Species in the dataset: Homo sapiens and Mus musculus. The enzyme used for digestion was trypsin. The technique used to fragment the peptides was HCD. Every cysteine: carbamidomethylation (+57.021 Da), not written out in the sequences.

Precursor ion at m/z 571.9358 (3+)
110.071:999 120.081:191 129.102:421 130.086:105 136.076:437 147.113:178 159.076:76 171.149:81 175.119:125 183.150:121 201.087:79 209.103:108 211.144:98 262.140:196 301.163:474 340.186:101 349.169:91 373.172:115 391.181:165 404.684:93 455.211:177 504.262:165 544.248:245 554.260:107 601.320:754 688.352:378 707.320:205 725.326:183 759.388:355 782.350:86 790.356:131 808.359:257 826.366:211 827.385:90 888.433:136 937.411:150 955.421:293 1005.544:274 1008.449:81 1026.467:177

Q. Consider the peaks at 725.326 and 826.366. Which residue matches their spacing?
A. A residue mass of 101.048, that of threonine (T), matches the observed gap of 101.040.

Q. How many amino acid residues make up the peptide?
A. 14 residues in total.

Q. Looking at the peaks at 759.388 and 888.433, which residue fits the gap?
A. Difference 129.045, in line with glutamate (E) (residue mass 129.043).

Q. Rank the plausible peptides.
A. EFREYTEASPLEDK, probability 0.99

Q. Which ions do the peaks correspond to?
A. 120.081 -> imm(F), 129.102 -> y1-H2O, 130.086 -> y1-NH3, 136.076 -> imm(Y), 147.113 -> y1, 159.076 -> internal AS, 183.150 -> internal PL-CO, 201.087 -> internal EA, 211.144 -> internal PL, 262.140 -> y2, 301.163 -> y5²⁺, 340.186 -> internal PLE, 373.172 -> y3-H2O, 391.181 -> y3, 404.684 -> b6-H2O²⁺, 455.211 -> internal PLED, 504.262 -> y4, 544.248 -> b4-H2O, 601.320 -> y5, 688.352 -> y6, 707.320 -> b5-H2O, 725.326 -> b5, 759.388 -> y7, 808.359 -> b6-H2O, 826.366 -> b6, 888.433 -> y8, 937.411 -> b7-H2O, 955.421 -> b7, 1008.449 -> b8-H2O, 1026.467 -> b8

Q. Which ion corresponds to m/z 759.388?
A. The peak at m/z 759.388 is the ion y7, which here means the last 7 residues (ASPLEDK), charge 1+.